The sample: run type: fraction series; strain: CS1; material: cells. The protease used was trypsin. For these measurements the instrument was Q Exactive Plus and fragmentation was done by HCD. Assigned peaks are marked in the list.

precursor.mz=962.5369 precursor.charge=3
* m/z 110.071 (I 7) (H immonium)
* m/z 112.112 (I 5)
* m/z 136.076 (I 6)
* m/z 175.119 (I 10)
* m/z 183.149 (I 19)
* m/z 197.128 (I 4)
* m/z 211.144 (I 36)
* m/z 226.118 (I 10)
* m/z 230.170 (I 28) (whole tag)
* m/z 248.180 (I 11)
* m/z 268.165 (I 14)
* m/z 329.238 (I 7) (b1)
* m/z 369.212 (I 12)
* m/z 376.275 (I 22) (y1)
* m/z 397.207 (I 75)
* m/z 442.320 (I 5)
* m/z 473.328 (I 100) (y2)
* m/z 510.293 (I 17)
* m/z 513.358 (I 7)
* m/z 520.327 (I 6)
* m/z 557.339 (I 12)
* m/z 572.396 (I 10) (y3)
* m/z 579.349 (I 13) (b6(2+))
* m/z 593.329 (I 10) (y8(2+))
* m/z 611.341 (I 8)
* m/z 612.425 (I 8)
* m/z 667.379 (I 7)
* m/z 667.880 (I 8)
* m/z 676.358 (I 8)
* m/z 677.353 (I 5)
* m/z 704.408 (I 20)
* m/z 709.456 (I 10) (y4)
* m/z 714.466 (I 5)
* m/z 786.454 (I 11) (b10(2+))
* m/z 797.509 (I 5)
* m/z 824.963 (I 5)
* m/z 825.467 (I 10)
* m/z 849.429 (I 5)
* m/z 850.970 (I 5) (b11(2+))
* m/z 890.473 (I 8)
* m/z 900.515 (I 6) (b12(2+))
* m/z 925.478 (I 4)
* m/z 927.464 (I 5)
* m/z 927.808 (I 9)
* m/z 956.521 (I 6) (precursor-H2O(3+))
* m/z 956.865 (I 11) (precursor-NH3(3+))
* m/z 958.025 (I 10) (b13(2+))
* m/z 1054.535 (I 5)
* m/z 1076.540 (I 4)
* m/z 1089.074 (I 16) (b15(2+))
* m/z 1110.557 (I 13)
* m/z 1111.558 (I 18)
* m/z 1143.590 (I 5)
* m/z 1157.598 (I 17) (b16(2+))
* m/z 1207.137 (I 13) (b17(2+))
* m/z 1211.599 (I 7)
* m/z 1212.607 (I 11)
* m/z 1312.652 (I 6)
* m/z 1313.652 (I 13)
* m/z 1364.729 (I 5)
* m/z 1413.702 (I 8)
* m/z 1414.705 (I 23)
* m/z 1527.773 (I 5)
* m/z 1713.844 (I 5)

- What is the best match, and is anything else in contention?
  (tmt)-VENLK(tmt)DVLSDEVDFDHVPK(tmt), probability 0.99

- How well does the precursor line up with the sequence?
  The calculated m/z comes out at 962.5336, for an error of +3.4 ppm.

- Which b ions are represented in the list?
  b1, b6, b10, b11, b12, b13, b15, b16 and b17.

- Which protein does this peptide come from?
  HlyD family efflux transporter periplasmic adaptor subunit (DQK91_13225, A0A6P1ZES9), residues 231 to 249.